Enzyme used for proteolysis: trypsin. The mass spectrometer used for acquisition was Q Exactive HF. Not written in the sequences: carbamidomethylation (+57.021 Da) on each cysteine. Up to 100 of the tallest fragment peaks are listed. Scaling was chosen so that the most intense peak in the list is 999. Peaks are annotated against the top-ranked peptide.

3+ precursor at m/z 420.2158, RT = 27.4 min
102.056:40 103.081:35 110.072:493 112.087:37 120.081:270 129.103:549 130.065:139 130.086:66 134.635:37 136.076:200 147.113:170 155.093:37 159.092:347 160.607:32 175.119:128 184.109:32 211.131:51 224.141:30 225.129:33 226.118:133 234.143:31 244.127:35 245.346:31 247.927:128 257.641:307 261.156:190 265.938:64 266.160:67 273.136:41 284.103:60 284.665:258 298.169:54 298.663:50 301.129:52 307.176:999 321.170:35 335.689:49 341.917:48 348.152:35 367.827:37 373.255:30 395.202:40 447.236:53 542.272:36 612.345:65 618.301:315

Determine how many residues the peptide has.
Peptide length = 10 residues.

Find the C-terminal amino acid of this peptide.
Lysine (K)

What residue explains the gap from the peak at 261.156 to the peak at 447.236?
The gap is 186.080, which matches tryptophan (W), residue mass 186.079.

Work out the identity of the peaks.
  147.113 y1 +K
  261.156 y2 +N
  447.236 y3 +W
  618.301 y5 +GN
  266.160 b2 +HK
  395.202 b3 +E
  542.272 b4 +F
  321.170 b5^2 +V
  129.103 y1-18
  130.086 y1-17
  244.127 y2-17
  102.056 immonium E
  110.072 immonium H
  120.081 immonium F
  159.092 immonium W

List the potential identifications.
HKEFVGNWNK [0.99]

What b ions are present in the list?
b2, b3, b4 and b5.

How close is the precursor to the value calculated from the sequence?
The error is +0.1 ppm, given a calculated m/z of 420.2158.

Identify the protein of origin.
Lactadherin (MFGE8, Q08431), residues 179 to 188.

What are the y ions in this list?
y1, y2, y3 and y5.